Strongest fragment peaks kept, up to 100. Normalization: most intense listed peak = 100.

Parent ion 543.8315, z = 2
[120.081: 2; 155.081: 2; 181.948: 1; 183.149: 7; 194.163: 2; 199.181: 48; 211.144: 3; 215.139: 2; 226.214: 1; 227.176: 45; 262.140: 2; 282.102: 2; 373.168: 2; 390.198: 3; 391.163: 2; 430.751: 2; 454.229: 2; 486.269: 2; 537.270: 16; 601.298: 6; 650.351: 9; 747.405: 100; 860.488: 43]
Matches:
1) LILPIFQDK | 99%
Modifications: none; Elemental formula: C53H87N11O13; Monoisotopic mass: 1085.6485 Da; Bonds covered: 6 of 8; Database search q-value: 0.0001; Precursor neutral mass: 1085.648 Da; Residues whose order the peaks leave open: D8-K9
Peak assignments:
120.081,immonium F
183.149,int(LP-CO)
199.181,a2
211.144,int(LP)
227.176,b2
262.140,y2
373.168,y3-NH3
390.198,y3
391.163,int(FQD)
430.751,y7++
486.269,int(PIFQ)
537.270,y4
601.298,int(PIFQD)
650.351,y5
747.405,y6
860.488,y7

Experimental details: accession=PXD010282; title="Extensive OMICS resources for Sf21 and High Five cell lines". Organisms in this study: Spodoptera frugiperda and Trichoplusia ni. The sample: strain: High Five; material: cells; extract: tryptic peptides, high pH reversed-phase prefractionated; method: MaxQuant Andromeda peak list, HCD FTMS. Proteolytic enzyme: trypsin. Fragment m/z values are singly charged equivalents where a charge could be assigned, and as recorded otherwise.